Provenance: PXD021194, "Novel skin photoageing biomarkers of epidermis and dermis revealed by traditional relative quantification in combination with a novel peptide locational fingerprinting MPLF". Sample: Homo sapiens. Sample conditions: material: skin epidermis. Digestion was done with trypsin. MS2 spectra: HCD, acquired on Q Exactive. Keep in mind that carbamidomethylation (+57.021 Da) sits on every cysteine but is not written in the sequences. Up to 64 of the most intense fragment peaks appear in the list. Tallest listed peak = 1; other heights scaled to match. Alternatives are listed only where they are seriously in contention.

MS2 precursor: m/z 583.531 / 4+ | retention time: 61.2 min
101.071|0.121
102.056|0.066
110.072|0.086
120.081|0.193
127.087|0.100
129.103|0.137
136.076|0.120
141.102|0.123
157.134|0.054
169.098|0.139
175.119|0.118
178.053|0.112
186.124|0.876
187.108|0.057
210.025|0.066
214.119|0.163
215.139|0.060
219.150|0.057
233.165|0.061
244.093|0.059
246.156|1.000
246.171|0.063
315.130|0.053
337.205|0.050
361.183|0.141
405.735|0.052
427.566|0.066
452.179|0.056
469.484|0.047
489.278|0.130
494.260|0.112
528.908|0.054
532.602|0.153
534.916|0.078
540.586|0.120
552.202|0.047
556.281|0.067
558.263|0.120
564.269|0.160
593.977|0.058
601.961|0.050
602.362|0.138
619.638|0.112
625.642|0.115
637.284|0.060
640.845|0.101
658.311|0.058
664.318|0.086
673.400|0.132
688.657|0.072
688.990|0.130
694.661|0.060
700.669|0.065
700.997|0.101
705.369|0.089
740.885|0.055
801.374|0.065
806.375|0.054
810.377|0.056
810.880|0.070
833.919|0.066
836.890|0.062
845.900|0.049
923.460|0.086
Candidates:
#1 NVQDAIADAEQRGEHALKDAR with an aluminium ion in place of three protons (+23.958 Da); the site is not settled, probability 0.90
Protein: Keratin, type II cytoskeletal 2 epidermal (KRT2, P35908); Protein's organism: Homo sapiens; Neutral mass: 2330.095 Da
Identified fragments:
101.071|0.121 <immonium Q>
102.056|0.066 <immonium E>
110.072|0.086 <immonium H>
120.081|0.193 <unassigned>
127.087|0.100 <unassigned>
129.103|0.137 <unassigned>
136.076|0.120 <unassigned>
141.102|0.123 <unassigned>
157.134|0.054 <unassigned>
169.098|0.139 <unassigned>
175.119|0.118 <y1+>
178.053|0.112 <unassigned>
186.124|0.876 <a2+>
187.108|0.057 <unassigned>
210.025|0.066 <unassigned>
214.119|0.163 <b2+>
215.139|0.060 <unassigned>
219.150|0.057 <unassigned>
233.165|0.061 <unassigned>
244.093|0.059 <QD internal>
246.156|1.000 <y2+>
246.171|0.063 <unassigned>
315.130|0.053 <QDA internal>
337.205|0.050 <y6++>
361.183|0.141 <y3+>
405.735|0.052 <y7++>
427.566|0.066 <y11+++>
452.179|0.056 <unassigned>
469.484|0.047 <unassigned>
489.278|0.130 <y4+>
494.260|0.112 <y13+++>
528.908|0.054 <unassigned>
532.602|0.153 <unassigned>
534.916|0.078 <unassigned>
540.586|0.120 <y14+++>
552.202|0.047 <unassigned>
556.281|0.067 <unassigned>
558.263|0.120 <unassigned>
564.269|0.160 <y15+++>
593.977|0.058 <unassigned>
601.961|0.050 <y16+++>
602.362|0.138 <y5+>
619.638|0.112 <unassigned>
625.642|0.115 <y17+++>
637.284|0.060 <unassigned>
640.845|0.101 <y11++>
658.311|0.058 <unassigned>
664.318|0.086 <unassigned>
673.400|0.132 <y6+>
688.657|0.072 <unassigned>
688.990|0.130 <unassigned>
694.661|0.060 <unassigned>
700.669|0.065 <unassigned>
700.997|0.101 <unassigned>
705.369|0.089 <y12++>
740.885|0.055 <y13++>
801.374|0.065 <y14-H2O++>
806.375|0.054 <unassigned>
810.377|0.056 <y14++>
810.880|0.070 <y14++ isotope>
833.919|0.066 <unassigned>
836.890|0.062 <y15-H2O++>
845.900|0.049 <y15++>
923.460|0.086 <unassigned>